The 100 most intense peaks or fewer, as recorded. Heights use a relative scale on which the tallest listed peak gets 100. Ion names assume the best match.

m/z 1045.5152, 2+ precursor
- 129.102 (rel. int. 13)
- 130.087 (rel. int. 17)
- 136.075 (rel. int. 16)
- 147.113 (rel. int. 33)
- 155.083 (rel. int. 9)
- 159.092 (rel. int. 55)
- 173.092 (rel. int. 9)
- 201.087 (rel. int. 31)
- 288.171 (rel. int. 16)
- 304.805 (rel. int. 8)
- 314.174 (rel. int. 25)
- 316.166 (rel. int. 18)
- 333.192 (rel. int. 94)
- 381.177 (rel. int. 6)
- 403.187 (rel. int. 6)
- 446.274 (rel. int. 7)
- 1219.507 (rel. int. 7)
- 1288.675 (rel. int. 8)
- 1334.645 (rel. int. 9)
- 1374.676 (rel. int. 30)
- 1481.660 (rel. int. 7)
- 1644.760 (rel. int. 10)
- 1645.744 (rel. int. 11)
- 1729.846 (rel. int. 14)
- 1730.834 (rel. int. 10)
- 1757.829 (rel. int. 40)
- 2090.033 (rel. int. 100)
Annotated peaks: 147.11 [y1]; 333.19 [y2]; 446.27 [y3]; 1374.68 [y10]; 201.09 [b2]; 314.17 [b3]; 1334.65 [b12]; 1644.76 [b14]; 1757.83 [b15]; 129.10 [y1-H2O]; 130.09 [y1-NH3]; 316.17 [y2-NH3]; 173.09 [a2]; 1729.85 [a15]; 2090.03 [parent]; 136.08 [Imm-Y]; 159.09 [Imm-W]
Call: EAISSIDSPYRDFYIWK [good]
Molecular formula: C98H140N22O29
Calculated mass: 2089.0157 Da
Share of listed intensity explained: 86%
Cleavages seen: 7 of 16
Organism: Bacillus subtilis
Observed mass: 2089.016 Da

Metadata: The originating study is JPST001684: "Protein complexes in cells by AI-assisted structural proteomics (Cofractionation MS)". Sample origin: Bacillus subtilis subsp. subtilis str. 168. Sample details: strain: 168. The proteins had been digested by trypsin. Spectra were acquired on Q Exactive.